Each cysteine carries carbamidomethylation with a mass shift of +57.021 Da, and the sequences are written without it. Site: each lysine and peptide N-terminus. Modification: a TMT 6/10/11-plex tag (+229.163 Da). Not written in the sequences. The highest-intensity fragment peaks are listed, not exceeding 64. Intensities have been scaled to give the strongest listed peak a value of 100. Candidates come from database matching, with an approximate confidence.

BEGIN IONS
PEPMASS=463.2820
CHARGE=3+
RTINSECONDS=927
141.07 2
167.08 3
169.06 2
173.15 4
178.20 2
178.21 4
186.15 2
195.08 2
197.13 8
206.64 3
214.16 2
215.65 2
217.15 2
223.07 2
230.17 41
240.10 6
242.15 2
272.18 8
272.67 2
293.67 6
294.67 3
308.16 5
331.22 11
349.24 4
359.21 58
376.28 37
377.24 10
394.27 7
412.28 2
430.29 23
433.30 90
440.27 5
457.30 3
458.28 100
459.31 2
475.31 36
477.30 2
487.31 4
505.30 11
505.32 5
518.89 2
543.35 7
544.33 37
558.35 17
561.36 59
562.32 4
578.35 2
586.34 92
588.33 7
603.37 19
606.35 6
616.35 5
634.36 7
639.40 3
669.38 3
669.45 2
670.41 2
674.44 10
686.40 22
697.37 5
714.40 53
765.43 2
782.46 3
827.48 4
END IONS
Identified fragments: 376.28 = y1 +K; 433.30 = y2 +G; 217.15 = y2++; 561.36 = y3 +Q; 674.44 = y4 +L; 359.21 = b1 +E; 458.28 = b2 +V; 586.34 = b3 +Q; 714.40 = b4 +Q; 827.48 = b5 +L; 543.35 = y3-H2O; 544.33 = y3-NH3; 272.67 = y3-NH3++; 440.27 = b2-H2O; 697.37 = b4-NH3; 331.22 = a1; 430.29 = a2; 558.35 = a3; 686.40 = a4; 214.16 = internal QL-CO; 242.15 = internal QL; 230.17 = cleaved tag
Best candidate: EVQQLQGK
How sure: 99%
Alternatives: n/a
Mods: only the fixed ones; Theoretical neutral mass: 1386.8237 Da; Matched intensity: 76%; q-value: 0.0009; Protein match: Ribosome-binding protein 1 (Rrbp1, Q99PL5); Protein positions: 975-982; Precursor neutral mass: 1386.824 Da; Residues the ladder does not order: none

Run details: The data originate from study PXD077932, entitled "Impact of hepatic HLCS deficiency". Sample organism: Mus musculus. Study of how liver-specific loss of the biotin ligase Hlcs, which removes all biotin-dependent carboxylation, changes the liver proteome. Livers of 24 h fasted Hlcs floxed mice injected with eGFP (control) or iCre virus were pooled in one TMT 10-plex set and fractionated into 24 fractions. Sample conditions: run type: fraction series; material: liver; genotype: Hlcs floxed; time: 24 h fasted; tmt mix: eGFP-injected control and iCre-injected Hlcs liver knockout; fraction: 1. The protease used was trypsin. Spectra were acquired by HCD fragmentation; the instrument was Orbitrap Fusion Lumos.